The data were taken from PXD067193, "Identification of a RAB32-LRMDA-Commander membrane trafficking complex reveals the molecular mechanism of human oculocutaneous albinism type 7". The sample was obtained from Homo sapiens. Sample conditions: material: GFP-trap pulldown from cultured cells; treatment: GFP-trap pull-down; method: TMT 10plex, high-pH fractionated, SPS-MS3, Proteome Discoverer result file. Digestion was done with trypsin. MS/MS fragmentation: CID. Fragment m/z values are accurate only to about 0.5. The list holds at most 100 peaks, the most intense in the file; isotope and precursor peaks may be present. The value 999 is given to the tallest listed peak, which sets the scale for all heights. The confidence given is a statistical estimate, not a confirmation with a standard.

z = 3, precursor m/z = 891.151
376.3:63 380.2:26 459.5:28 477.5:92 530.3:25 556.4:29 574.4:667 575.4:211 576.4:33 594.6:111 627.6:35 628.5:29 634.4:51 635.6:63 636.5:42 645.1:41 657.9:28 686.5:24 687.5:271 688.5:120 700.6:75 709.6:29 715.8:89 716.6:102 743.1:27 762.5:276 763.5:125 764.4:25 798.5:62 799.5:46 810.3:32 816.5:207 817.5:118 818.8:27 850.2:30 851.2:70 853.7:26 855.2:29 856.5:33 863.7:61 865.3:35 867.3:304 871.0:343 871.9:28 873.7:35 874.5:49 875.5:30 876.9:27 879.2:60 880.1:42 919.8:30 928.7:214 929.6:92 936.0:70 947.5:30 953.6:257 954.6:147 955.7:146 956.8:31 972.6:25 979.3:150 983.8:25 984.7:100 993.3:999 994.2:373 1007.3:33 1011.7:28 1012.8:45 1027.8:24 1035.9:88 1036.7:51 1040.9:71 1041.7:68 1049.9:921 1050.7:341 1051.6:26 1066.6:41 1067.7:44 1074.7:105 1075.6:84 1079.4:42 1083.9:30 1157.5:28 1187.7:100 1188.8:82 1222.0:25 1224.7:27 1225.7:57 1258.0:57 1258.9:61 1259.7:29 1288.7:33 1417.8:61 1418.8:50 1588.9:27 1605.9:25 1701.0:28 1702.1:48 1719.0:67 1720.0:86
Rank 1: [TMT6plex]-EFQQPSQITESTIHEIPTK[TMT6plex]
Probability correct: 99%
Formula: C113[13C]8H193N27[15N]2O38 | Calculated monoisotopic mass: 2670.4270 Da | Intensity explained: 57% | Backbone bonds with an ion: 13 of 18 | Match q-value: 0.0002 | Protein's organism: Homo sapiens | Precursor neutral mass: 2670.431 Da
Peak assignments: 376.3 y1, 459.5 y2-H2O, 477.5 y2 or y6^2+, 556.4 y3-H2O, 574.4 y3, 575.4 y3 isotope, 594.6 b8^2+, 634.4 b3, 687.5 y4, 688.5 y4 isotope, 743.1 y11^2+, 762.5 b4, 763.5 b4 isotope, 798.5 y5-H2O, 816.5 y5, 817.5 y5 isotope, 863.7 y13^2+, 928.7 b14^2+, 953.6 y6, 954.6 y6 isotope, 993.3 b15^2+, 1049.9 b16^2+, 1066.6 y7, 1074.7 b7 or y17-H2O^2+, 1083.9 y17^2+, 1187.7 b8, 1188.8 b8 isotope, 1288.7 b9, 1417.8 b10, 1418.8 b10 isotope, 1605.9 b12, 1719.0 b13, 1720.0 b13 isotope